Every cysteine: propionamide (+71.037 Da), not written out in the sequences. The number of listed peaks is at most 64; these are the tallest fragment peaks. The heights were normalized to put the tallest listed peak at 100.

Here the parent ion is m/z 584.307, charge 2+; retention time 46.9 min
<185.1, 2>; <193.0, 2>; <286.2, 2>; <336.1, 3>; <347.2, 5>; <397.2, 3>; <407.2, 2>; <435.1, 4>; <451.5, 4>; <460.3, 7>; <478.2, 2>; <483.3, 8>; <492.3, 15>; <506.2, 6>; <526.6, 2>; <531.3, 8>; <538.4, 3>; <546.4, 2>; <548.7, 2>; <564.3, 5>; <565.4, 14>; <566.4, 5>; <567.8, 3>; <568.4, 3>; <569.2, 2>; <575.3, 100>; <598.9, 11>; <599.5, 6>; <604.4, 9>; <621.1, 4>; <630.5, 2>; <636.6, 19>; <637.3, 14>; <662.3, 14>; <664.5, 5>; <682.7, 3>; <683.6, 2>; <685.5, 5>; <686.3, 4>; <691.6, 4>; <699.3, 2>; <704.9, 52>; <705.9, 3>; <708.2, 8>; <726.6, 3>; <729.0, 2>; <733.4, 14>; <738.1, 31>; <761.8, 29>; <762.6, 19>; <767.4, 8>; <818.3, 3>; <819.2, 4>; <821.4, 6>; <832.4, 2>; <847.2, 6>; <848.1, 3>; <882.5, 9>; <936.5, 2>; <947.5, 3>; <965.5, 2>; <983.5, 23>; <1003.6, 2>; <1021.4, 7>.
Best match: ALTDYGCIIK - 99%
Modified residues: only the fixed ones
Formula: C52H86N12O16S
Calculated mass: 1166.6005 Da
Intensity explained: 33%
Bonds covered: 5 of 9
Precursor neutral mass: 1166.599 Da
What each peak is:
- y5, 604.4
- y6 +Y, 767.4
- y7 +D, 882.5
- y8 +T, 983.5
- y8 2+, 492.3
- b2 +AL, 185.1
- b3 +T, 286.2
- b5 +DY, 564.3
- b9, 1021.4
- y8-H2O, 965.5
- b9-H2O, 1003.6
- parent-H2O 2+, 575.3

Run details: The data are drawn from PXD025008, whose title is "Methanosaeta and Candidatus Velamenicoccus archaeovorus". The enzyme used for digestion was trypsin. Instrument and fragmentation method: LTQ Orbitrap Velos, CID. Low-resolution MS/MS; allow 0.5 m/z on fragment masses.